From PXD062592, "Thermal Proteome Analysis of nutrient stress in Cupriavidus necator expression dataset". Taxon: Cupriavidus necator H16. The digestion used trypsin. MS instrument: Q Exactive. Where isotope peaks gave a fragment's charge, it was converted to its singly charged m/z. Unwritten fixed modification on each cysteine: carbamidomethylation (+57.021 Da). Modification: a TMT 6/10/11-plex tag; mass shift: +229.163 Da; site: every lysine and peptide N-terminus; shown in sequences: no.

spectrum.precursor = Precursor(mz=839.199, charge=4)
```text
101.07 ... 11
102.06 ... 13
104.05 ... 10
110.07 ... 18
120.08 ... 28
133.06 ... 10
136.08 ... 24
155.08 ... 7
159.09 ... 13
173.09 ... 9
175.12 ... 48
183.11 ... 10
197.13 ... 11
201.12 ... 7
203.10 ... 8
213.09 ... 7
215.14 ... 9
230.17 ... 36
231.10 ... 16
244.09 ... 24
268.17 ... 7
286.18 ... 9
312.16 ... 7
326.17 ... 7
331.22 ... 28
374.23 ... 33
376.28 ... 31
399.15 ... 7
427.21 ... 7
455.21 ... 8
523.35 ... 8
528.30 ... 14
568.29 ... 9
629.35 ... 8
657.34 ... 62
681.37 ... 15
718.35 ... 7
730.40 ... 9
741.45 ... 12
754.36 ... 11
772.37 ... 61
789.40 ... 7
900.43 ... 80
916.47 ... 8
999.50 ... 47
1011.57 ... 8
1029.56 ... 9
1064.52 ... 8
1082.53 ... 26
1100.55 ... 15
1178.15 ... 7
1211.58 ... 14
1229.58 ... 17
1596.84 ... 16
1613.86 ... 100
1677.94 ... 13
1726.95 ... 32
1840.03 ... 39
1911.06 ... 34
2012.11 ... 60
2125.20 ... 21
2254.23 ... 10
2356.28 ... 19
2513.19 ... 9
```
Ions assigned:
- y(1), 175.12
- y(2), 331.22
- y(12)++, 730.40
- y(14), 1613.86
- y(15), 1726.95
- y(16), 1840.03
- y(17), 1911.06
- y(18), 2012.11
- y(19), 2125.20
- y(20), 2254.23
- y(21)++, 1178.15
- b(2), 374.23
- b(4), 528.30
- b(5), 657.34
- b(6), 772.37
- b(7), 900.43
- b(8), 999.50
- b(9), 1100.55
- b(10), 1229.58
- y(8)-NH3, 916.47
- y(9)-NH3, 1029.56
- y(14)-NH3, 1596.84
- b(6)-H2O, 754.36
- b(9)-H2O, 1082.53
- b(10)-H2O, 1211.58
- a(5), 629.35
- internal PG, 155.08
- internal TA, 173.09
- internal VT-H2O, 183.11
- internal LT-H2O, 197.13
- internal VT, 201.12
- internal TE-CO, 203.10
- internal TE-H2O, 213.09
- internal LT, 215.14
- internal TE, 231.10
- internal DQ, 244.09
- internal LPG, 268.17
- internal LTA, 286.18
- internal PGED, 399.15
- internal PGYH, 455.21
- internal PGYHL, 568.29
- internal PGYHLL, 681.37
- imm Q, 101.07
- imm E, 102.06
- imm H, 110.07
- imm Y, 136.08
- intact tag, 230.17
Peptide candidates:
#1 GSPGEDQVTELTALLPGYHLLYAPGVDRR, very strong, 99%
Modified residues: only the fixed ones
Share of listed intensity explained: 84%
Backbone bonds with an ion: 16 of 28
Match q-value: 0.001
Organism: Cupriavidus necator
Residues the ladder does not order: G1-S2, P3-G4, P16-G17, Y18-D27